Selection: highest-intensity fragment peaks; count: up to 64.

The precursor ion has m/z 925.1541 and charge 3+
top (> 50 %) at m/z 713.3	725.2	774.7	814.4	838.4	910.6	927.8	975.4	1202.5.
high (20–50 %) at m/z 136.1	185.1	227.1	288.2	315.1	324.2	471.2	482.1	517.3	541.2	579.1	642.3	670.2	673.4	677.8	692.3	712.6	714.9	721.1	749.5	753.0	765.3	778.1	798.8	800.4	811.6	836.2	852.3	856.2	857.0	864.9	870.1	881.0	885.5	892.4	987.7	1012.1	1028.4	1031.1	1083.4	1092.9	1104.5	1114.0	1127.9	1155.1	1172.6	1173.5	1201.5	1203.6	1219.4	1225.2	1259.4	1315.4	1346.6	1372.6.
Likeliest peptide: VITGTSLM[Oxidation]QPGTIIGSPEYVAPEQLR, probability 0.90
Molecular formula: C122H201N31O40S
Monoisotopic mass: 2772.4368 Da
Precursor mass error: +1.3 ppm
Matched intensity: 27%
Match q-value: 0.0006
Protein: Serine/threonine protein kinase with WD40 repeats (Tery_3681, Q10YD2)
Protein positions: 196-221
Protein's organism: Trichodesmium erythraeum
Neutral mass: 2772.440 Da
Fragment ions: 288.2 = y2+; 642.3 = y5+; 713.3 = y6+; 975.4 = y8+; 1104.5 = y9+; 1201.5 = y10+; 673.4 = y12++; 1202.5 = b12+; 714.9 = b14++; 1031.1 = b20++; 541.2 = b6-H2O+; 1083.4 = b11-H2O+; 185.1 = a2+; 136.1 = Y immonium; 1203.6 = b12+ iso1

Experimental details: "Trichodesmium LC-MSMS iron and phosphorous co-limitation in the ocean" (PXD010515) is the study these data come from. Sample source (organism): Trichodesmium erythraeum IMS101. Protease: trypsin. The mass spectrometer was Orbitrap Fusion. Expect fragment mass errors of up to 0.5 m/z.